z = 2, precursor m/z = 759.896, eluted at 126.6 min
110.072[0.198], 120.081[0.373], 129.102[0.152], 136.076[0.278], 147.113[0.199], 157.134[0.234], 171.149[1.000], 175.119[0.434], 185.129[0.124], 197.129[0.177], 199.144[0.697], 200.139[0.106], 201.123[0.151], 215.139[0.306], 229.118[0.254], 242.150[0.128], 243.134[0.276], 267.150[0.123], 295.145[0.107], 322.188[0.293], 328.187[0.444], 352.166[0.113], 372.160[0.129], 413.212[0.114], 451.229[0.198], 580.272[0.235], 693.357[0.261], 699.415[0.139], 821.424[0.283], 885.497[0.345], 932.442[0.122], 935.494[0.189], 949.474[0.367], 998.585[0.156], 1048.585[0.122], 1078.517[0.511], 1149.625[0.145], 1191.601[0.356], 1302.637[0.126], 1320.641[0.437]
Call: VVELEQQLEEFR
Confidence: confident
Not ruled out: none found
Calculated monoisotopic mass: 1517.7726 Da
Explained intensity: 67%
From protein: HoloCentric chromosome binding Protein (hcp-1, O76447)
Species: Caenorhabditis elegans
Neutral mass: 1517.777 Da
Annotated peaks:
120.081 immonium F
171.149 a2
175.119 y1
199.144 b2
201.123 VE-CO internal
215.139 EL-CO internal
229.118 VE internal
242.150 QL internal
243.134 EL internal
322.188 y2
328.187 b3
451.229 y3
580.272 y4
693.357 y5
932.442 y7-NH3
949.474 y7
1078.517 y8
1191.601 y9
1302.637 y10-H2O
1320.641 y10

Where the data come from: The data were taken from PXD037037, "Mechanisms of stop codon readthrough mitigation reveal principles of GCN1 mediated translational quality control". The study's record names Caenorhabditis elegans and Homo sapiens. The digest was prepared with trypsin. MS instrument: Q Exactive HF | fragmentation: HCD.